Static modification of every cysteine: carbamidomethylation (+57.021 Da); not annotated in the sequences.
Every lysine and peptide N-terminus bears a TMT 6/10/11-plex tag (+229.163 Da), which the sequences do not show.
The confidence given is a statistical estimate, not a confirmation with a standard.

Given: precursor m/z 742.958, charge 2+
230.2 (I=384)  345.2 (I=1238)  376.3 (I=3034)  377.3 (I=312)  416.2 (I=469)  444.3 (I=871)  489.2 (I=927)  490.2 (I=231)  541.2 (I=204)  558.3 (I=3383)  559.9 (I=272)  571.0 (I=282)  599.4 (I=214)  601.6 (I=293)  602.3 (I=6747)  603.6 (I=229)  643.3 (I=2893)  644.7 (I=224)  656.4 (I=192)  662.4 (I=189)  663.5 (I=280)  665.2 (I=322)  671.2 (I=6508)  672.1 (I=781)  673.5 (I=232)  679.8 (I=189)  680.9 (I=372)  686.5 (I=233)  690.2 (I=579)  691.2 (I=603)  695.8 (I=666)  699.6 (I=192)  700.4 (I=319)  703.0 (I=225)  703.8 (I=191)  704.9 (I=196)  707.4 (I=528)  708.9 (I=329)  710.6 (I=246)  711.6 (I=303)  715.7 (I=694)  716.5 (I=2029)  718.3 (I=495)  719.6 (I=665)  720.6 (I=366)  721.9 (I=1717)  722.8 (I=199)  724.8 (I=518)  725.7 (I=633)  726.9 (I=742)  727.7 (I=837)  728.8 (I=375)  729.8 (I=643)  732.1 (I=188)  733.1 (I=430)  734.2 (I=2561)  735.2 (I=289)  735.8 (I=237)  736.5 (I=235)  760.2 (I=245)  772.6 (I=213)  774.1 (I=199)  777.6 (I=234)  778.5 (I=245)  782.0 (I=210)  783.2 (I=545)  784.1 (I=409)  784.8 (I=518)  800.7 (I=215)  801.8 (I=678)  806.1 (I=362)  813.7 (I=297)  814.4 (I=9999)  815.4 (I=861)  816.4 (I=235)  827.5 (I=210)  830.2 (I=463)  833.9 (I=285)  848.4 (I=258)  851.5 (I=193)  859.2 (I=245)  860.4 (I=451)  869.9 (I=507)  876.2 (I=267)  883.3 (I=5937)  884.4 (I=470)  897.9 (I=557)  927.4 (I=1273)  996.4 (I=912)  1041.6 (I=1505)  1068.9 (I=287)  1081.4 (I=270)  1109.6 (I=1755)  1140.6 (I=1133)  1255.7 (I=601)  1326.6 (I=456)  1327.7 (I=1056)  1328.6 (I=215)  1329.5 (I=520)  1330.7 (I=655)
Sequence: DVNIPDLIK
Probability: 99%
Chemical formula: C62[13C]8H119N13[15N]2O19; Matched intensity: 60%; Backbone bonds with an ion: 7 of 8; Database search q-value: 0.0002; Protein: Janus kinase and microtubule interacting protein 2 (Jakmip2, D3YXK0); Location: 626-634; Organism: Mus musculus
Annotated peaks:
ion	m/z
b1	345.2
y1	376.3
y1+i	377.3
a2	416.2
b2	444.3
y2	489.2
y2+i	490.2
b3-NH3	541.2
b3	558.3
y3	602.3
a4	643.3
b4	671.2
b4+i	672.1
y4-NH3	700.4
y5	814.4
y5+i	815.4
b6	883.3
b6+i	884.4
y6	927.4
b7	996.4
y7	1041.6
b8	1109.6
y8	1140.6

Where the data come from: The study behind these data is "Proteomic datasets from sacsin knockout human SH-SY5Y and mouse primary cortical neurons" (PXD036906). The biological source of the sample is Mus musculus. Digestion enzyme: trypsin. Fragmentation: CID. Low-resolution MS/MS; allow 0.5 m/z on fragment masses.